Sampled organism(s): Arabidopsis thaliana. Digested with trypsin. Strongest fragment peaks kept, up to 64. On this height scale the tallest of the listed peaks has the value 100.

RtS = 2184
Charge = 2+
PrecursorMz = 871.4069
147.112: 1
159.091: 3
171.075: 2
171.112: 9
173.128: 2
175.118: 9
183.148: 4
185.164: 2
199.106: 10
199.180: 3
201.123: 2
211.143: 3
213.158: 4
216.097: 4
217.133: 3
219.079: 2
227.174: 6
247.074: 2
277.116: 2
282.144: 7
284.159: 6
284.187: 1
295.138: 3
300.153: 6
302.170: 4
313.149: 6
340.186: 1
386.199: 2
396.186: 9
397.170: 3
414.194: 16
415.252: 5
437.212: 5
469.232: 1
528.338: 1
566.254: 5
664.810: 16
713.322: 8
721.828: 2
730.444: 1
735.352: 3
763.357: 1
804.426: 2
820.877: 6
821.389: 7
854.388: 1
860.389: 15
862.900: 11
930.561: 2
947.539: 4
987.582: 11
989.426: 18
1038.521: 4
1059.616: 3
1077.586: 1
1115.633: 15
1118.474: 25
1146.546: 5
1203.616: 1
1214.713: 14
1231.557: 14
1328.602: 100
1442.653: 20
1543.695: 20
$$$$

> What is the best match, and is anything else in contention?
#1 TPTNPLEEFFEFDR - almost certain, 99%

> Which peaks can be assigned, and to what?
a2 (171.112), y1 (175.118), int. PL-CO (183.148), b2 (199.106), int. PL (211.143), int. TN (216.097), int. EF (277.116), b3-H2O (282.144), int. PTN-H2O (295.138), b3 (300.153), int. PTN (313.149), int. PLE (340.186), a4 (386.199), b4-H2O (396.186), b4-NH3 (397.170), b4 (414.194), y3 (437.212), y4 (566.254), y10^2+ (664.810), y5 (713.322), y11^2+ (721.828), int. PLEEFF (763.357), y13^2+ (820.877), y6 (860.389), y7 (989.426), y8 (1118.474), y9 (1231.557), y10 (1328.602), y11 (1442.653), y12 (1543.695)

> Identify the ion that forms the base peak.
At m/z 1328.602: y10, corresponding to the last 10 residues (PLEEFFEFDR), charge 1+.

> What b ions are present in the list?
b2, b3 and b4.

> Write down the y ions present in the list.
y1, y3, y4, y5, y6, y7, y8, y9, y10, y11, y12 and y13.